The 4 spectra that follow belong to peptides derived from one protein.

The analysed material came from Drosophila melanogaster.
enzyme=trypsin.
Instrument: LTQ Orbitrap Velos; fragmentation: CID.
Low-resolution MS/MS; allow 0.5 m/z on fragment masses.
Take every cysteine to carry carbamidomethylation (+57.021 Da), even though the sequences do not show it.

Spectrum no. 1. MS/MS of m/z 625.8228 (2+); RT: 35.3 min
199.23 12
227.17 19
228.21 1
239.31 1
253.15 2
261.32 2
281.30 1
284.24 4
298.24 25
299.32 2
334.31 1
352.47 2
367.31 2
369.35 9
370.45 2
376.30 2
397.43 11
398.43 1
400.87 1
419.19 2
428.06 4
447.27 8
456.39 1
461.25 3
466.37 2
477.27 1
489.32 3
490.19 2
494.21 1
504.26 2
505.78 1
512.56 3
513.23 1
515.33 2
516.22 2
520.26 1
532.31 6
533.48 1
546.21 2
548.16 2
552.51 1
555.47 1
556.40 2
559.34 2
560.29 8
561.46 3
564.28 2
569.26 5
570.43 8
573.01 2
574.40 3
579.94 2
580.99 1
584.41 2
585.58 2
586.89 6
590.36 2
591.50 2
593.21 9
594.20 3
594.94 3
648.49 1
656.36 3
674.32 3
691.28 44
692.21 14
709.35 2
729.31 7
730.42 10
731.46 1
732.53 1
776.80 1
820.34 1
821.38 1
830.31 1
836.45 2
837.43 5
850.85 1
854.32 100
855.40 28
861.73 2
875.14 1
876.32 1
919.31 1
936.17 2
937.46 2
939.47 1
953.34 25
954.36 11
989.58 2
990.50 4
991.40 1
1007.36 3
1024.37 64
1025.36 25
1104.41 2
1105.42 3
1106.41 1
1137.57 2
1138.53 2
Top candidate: ILAVYSNNDNK - 99%
Annotation: 199.23 is a2 | 227.17 is b2 | 298.24 is b3 | 369.35 is a4 | 376.30 is y3 | 397.43 is b4 | 398.43 is b4 M+1 | 490.19 is y4 | 532.31 is a5 | 560.29 is b5 | 561.46 is b5 M+1 | 569.26 is y10 2+ | 674.32 is y6-NH3 | 691.28 is y6 | 692.21 is y6 M+1 | 854.32 is y7 | 855.40 is y7 M+1 | 953.34 is y8 | 954.36 is y8 M+1 | 990.50 is b9 | 991.40 is b9 M+1 | 1007.36 is y9-NH3 | 1024.37 is y9 | 1025.36 is y9 M+1 | 1104.41 is b10

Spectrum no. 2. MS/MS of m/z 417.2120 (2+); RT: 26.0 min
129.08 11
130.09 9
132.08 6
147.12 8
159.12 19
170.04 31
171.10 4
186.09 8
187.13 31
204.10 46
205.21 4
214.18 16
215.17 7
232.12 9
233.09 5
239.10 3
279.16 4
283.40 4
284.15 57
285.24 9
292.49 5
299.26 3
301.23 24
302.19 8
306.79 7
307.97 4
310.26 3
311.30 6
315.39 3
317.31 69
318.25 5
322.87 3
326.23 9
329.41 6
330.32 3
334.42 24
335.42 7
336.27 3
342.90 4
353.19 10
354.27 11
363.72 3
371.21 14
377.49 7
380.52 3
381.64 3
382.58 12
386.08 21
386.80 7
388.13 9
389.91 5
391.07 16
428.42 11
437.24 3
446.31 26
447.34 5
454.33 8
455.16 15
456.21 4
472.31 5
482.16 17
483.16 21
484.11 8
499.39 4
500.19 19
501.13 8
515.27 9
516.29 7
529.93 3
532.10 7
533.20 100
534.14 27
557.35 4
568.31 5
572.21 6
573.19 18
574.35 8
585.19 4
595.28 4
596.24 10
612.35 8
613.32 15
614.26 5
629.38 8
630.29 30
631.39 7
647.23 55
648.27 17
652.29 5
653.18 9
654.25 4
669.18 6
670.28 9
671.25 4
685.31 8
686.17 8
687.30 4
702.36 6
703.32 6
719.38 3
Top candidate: WNSELGK - 99%
Annotation: 129.08 is y1-H2O | 147.12 is y1 | 186.09 is y2-H2O | 187.13 is y2-NH3 | 204.10 is y2 | 284.15 is b2-NH3 | 301.23 is b2 | 317.31 is y3 | 371.21 is b3-NH3 | 388.13 is b3 | 446.31 is y4 | 447.34 is y4 M+1 | 500.19 is b4-NH3 | 501.13 is b4-NH3 M+1 | 515.27 is y5-H2O | 533.20 is y5 | 534.14 is y5 M+1 | 612.35 is b5-H2O | 613.32 is b5-NH3 | 614.26 is b5-NH3 M+1 | 629.38 is y6-H2O | 630.29 is b5 | 631.39 is b5 M+1 | 647.23 is y6 | 648.27 is y6 M+1 | 670.28 is b6-NH3 | 671.25 is b6-NH3 M+1

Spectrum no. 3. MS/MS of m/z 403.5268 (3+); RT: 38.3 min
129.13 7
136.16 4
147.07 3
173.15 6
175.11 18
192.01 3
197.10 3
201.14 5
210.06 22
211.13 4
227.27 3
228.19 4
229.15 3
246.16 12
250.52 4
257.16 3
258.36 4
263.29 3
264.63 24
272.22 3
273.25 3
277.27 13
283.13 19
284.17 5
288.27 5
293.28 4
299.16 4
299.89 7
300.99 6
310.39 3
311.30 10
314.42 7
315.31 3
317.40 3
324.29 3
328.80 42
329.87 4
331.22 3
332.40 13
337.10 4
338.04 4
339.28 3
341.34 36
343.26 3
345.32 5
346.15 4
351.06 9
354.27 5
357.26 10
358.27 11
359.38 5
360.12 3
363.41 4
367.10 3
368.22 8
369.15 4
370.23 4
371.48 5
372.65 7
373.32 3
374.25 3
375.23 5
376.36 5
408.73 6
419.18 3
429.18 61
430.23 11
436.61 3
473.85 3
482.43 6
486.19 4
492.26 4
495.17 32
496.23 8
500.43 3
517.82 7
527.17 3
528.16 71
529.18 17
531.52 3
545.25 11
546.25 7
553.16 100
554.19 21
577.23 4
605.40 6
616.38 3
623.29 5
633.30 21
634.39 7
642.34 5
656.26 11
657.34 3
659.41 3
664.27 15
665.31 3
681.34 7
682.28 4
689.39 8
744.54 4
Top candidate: HAGYVQCFAR - 99%
Annotation: 175.11 is y1 | 246.16 is y2 | 264.63 is b5 2+ | 277.27 is y4 2+ | 328.80 is b6 2+ | 341.34 is y5 2+ | 429.18 is b4 | 430.23 is b4 M+1 | 528.16 is b5 | 529.18 is b5 M+1 | 553.16 is y4 | 554.19 is y4 M+1 | 656.26 is b6 | 657.34 is b6 M+1 | 664.27 is y5-NH3 | 665.31 is y5-NH3 M+1 | 681.34 is y5 | 682.28 is y5 M+1

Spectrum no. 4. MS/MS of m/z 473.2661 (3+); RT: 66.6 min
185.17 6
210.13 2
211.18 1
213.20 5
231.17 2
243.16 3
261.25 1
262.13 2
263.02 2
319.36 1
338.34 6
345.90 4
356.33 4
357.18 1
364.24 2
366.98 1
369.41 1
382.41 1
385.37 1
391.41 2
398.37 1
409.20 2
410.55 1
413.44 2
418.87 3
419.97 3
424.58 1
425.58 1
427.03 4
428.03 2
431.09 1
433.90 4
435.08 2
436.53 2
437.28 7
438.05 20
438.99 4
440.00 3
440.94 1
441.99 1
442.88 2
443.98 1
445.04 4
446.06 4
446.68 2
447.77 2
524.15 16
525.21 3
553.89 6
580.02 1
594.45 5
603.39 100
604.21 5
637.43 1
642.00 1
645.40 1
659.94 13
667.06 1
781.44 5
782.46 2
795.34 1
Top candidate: VLVRPDTLGEYR - 99%
Annotation: 185.17 is a2 | 213.20 is b2 | 338.34 is y2 | 524.15 is y4 | 525.21 is y4 M+1 | 553.89 is y9 2+ | 603.39 is y10 2+ | 659.94 is y11 2+ | 781.44 is b7 | 782.46 is b7 M+1

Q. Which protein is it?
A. Interference hedgehog (ihog, Q9VM64).

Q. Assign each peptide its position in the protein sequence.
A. VLVRPDTLGEYR (120-131), HAGYVQCFAR (414-423), WNSELGK (525-531), ILAVYSNNDNK (550-560).

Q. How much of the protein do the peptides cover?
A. Of 886 residues, they cover 40 (5%).